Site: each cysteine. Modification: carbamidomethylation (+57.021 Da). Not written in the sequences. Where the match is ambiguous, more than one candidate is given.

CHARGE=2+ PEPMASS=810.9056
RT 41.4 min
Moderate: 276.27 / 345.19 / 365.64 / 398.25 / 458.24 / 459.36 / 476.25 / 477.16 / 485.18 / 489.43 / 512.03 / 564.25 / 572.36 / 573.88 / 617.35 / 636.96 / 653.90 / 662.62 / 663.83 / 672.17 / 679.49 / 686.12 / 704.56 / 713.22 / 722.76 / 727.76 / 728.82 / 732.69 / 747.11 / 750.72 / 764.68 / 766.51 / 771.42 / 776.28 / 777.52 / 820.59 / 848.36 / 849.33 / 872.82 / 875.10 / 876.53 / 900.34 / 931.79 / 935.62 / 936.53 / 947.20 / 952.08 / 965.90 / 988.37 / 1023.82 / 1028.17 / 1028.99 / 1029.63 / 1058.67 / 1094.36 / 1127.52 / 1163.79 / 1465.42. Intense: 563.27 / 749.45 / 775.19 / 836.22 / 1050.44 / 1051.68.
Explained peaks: 458.24 is b4, 476.25 is y4, 563.27 is y5, 662.62 is y6, 749.45 is y7, 848.36 is y8, 935.62 is y9, 936.53 is y9 M+1, 1050.44 is y10, 1058.67 is b10, 1127.52 is b11-H2O, 1163.79 is y11
First choice: LSEQIDSVSVSEEAK
Estimated confidence: 99%
Other possibilities: none close
Calculated mass: 1619.7890 Da
Error: +4.7 ppm
Intensity explained: 28%
Bonds covered: 8 of 14
From protein: Lipoprotein (MXAN_5683, Q1D0K2)
Residues: 98-112

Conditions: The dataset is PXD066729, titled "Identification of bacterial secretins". The study identifies the proteins forming slime-secreting nozzle structures in gliding myxobacteria and cyanobacteria. Nozzle-enriched fractions from cell envelopes of Myxococcus xanthus and several filamentous cyanobacteria were purified by density gradients and analysed by mass spectrometry to identify PilQ/GspD family secretins. Recorded for this sample: organism: Microcoleus autumnalis (Phormidium autumnale); material: cell envelope. Enzyme: trypsin. Fragmentation was carried out by CID, with LTQ Orbitrap Elite as the instrument. Expect fragment mass errors of up to 0.5 m/z.